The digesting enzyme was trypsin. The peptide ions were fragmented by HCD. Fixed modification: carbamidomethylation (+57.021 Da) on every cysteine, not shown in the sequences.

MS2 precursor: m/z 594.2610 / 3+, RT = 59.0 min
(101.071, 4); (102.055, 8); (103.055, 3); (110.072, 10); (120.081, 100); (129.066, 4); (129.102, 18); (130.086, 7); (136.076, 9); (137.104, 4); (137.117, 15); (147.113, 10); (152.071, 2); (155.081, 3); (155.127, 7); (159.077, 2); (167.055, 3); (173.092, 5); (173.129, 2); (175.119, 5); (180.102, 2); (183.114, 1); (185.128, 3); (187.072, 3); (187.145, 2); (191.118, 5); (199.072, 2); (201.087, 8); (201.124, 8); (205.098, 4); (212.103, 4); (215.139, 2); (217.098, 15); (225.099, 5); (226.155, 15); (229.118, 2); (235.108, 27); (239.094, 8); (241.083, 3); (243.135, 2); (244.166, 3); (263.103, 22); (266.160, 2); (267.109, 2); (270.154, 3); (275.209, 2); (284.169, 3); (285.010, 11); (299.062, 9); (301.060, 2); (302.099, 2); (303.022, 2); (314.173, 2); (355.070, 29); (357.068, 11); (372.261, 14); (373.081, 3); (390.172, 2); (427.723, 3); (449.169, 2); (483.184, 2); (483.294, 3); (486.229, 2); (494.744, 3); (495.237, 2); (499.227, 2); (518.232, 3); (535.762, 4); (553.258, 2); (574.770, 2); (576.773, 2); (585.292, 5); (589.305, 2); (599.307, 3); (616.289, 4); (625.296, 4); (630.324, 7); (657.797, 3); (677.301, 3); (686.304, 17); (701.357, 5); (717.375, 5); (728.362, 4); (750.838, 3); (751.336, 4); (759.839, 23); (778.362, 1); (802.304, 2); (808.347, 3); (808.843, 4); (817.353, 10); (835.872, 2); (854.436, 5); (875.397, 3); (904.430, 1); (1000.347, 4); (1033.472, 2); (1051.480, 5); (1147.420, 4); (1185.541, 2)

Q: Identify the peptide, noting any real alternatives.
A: FDFGEDSEHSEEPKK
Certainty: 0.99

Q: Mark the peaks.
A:
ion	m/z
y1	147.113
y2	275.209
y3	372.261
y6	717.375
y7	854.436
y7²⁺	427.723
y9²⁺	535.762
y10	1185.541
y11²⁺	657.797
y12²⁺	686.304
y13²⁺	759.839
y14²⁺	817.353
b2	263.103
y1-H2O	129.102
y1-NH3	130.086
y4-H2O	483.294
y12-H2O²⁺	677.301
y13-H2O²⁺	750.838
y14-H2O²⁺	808.347
a2	235.108
int. GE-CO	159.077
int. GE	187.072
int. FG	205.098
int. HS	225.099
int. PK	226.155
int. EH	267.109
int. GED	302.099
int. DFGE	449.169
int. EHSE	483.184
imm(E)	102.055
imm(H)	110.072
imm(F)	120.081
y13-H2O²⁺ iso1	751.336
y14-H2O²⁺ iso1	808.843

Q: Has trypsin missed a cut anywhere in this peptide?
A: 1 found, after K14.

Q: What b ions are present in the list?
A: b2.

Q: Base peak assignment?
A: The peak at m/z 120.081 belongs to imm(F), i.e. the immonium ion of phenylalanine.

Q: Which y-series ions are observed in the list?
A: y1, y2, y3, y6, y7, y9, y10, y11, y12, y13 and y14.